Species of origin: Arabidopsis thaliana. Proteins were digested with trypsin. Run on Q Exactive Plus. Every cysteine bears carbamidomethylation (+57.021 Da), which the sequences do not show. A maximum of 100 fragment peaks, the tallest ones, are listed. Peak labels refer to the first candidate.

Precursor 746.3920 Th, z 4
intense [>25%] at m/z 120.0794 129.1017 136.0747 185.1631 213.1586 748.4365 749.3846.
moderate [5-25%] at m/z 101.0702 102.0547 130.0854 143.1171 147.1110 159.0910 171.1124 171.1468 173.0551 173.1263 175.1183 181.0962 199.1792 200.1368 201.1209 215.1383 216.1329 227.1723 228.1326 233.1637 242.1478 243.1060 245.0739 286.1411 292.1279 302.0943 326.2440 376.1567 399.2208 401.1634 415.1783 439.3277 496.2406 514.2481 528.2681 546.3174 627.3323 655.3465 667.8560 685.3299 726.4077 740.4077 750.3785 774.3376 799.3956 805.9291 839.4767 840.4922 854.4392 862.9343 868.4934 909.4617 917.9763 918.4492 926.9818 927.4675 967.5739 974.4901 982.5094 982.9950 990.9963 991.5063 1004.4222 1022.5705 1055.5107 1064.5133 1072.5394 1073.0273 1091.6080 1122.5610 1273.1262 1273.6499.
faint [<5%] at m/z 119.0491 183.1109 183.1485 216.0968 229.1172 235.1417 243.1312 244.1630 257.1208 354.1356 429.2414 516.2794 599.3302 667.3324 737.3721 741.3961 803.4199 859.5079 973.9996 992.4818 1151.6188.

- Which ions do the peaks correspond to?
  101.0702 immonium Q
102.0547 immonium E
120.0794 immonium F
129.1017 y1-H2O
130.0854 y1-NH3
136.0747 immonium Y
143.1171 int LG-CO
147.1110 y1
171.1124 int LG
173.0551 int GD
173.1263 int IS-CO
183.1109 int IS-H2O
185.1631 a2
199.1792 int LL-CO
200.1368 int NI-CO
201.1209 int IS
213.1586 b2
216.1329 y4-H2O^2+
227.1723 int LL
228.1326 int NI
229.1172 int EV
243.1060 int QN
245.0739 int DE
286.1411 int LGD
292.1279 int YQ
302.0943 int GDE
326.2440 b3
399.2208 int LLGD
401.1634 int GDEV
415.1783 int LGDE
439.3277 b4
546.3174 y9^2+
667.8560 y11^2+
740.4077 b7
749.3846 y12^2+
805.9291 y13^2+
839.4767 b8
854.4392 y14-NH3^2+
917.9763 y15-H2O^2+
926.9818 y15^2+
982.5094 y16-NH3^2+
990.9963 y16^2+
991.5063 y16^2+ isotope
1072.5394 y17^2+
1091.6080 y9

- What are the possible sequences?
  LVLLGDEVYQQNIYQDERPFISSKK, 99%

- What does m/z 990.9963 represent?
  m/z 990.9963 is due to y16^2+, that is, the last 16 residues (QQNIYQDERPFISSKK), charge 2+.

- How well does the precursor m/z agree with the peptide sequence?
  That is an error of -3.7 ppm, since the calculated m/z is 746.3947.